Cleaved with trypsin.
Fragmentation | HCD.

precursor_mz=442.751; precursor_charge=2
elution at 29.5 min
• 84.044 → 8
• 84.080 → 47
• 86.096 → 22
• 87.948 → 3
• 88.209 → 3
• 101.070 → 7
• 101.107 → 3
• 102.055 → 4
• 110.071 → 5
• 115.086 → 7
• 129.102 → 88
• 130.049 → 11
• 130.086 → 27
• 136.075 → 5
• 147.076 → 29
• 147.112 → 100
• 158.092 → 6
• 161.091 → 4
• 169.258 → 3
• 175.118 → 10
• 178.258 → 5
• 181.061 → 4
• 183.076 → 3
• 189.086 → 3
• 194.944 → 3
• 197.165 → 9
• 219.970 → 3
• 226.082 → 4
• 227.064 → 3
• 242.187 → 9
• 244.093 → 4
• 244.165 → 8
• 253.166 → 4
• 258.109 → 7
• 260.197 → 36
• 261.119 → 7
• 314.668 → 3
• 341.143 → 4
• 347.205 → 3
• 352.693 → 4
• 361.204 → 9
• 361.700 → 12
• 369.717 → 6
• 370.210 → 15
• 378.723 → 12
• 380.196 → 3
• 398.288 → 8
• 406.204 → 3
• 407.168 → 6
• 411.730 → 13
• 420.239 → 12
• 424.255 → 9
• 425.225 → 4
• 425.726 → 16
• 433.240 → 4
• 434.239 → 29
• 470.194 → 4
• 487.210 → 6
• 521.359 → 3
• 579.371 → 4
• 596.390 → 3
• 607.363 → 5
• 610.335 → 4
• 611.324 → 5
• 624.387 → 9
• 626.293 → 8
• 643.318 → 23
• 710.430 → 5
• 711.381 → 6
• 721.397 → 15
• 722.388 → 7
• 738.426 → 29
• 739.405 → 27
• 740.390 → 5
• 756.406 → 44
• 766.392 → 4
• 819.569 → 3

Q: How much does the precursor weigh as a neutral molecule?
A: Result 883.487 Da; calc: (m/z − 1.00728) × 2.

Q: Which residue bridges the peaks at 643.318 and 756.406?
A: A gap of 113.088 fits leucine or isoleucine (L/I), residue mass 113.084.

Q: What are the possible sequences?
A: KLRPENQ
Conf.: 0.99

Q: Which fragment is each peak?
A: 84.044: imm. E-18, 84.080: imm. K-17, 86.096: imm. L/I, 101.070: imm. Q, 101.107: a1, 102.055: imm. E, 130.049: y1-17, 147.076: y1, 242.187: b2, 244.093: y2-17, 261.119: y2, 341.143: int PEN, 361.204: b6-17^2+, 369.717: b6^2+, 398.288: b3, 434.239: prec-17^2+, 470.194: y4-17, 487.210: y4, 596.390: a5, 607.363: b5-17, 624.387: b5, 626.293: y5-17, 643.318: y5, 710.430: a6, 721.397: b6-17, 738.426: b6, 756.406: y6

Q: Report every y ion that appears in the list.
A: y1, y2, y4, y5 and y6.

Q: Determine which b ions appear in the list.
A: b2, b3, b5 and b6.

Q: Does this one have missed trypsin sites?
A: Missed after K1; count 1.